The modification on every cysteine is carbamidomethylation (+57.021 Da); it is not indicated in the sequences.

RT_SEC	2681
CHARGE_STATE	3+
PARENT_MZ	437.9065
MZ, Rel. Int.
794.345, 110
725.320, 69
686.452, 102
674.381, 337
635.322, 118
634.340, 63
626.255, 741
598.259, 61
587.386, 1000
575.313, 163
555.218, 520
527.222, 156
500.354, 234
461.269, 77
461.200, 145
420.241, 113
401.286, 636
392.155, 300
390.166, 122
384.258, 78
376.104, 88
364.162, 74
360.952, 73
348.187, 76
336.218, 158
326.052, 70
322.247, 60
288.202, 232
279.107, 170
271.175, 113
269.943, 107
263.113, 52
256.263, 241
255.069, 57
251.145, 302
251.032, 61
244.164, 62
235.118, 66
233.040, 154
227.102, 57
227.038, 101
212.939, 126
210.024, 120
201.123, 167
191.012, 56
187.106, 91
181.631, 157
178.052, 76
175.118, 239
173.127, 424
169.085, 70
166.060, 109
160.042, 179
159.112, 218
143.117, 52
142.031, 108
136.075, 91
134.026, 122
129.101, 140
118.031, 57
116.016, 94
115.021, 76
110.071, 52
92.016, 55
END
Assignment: [+27.9949]-HPEYAVSVLLR (confidence 0.75) / something unlisted (confidence 0.25)
Neutral mass: 1310.698 Da
Fragment assignments:
587.386: y5
626.255: b5
401.286: y3
555.218: b4
392.155: b3
175.118: y1
500.354: y4
288.202: y2
159.112: internal VS-CO
527.222: a4
461.200: internal PEYA
390.166: internal PEY
271.175: y2-NH3
794.345: b7-H2O
166.060: b1
686.452: y6
187.106: internal VS
136.075: Y immonium
384.258: y3-NH3
364.162: a3
725.320: b6
235.118: a2
598.259: a5
227.102: internal PE
110.071: H immonium
263.113: b2

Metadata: The sample analysed here came from Mus musculus. Recorded for this sample: material: keratinocytes; genotype: Cre-inducible TurboID-MAP3K1 transgenic. The protein sample was treated with trypsin for digestion. Setup: Orbitrap Eclipse, HCD.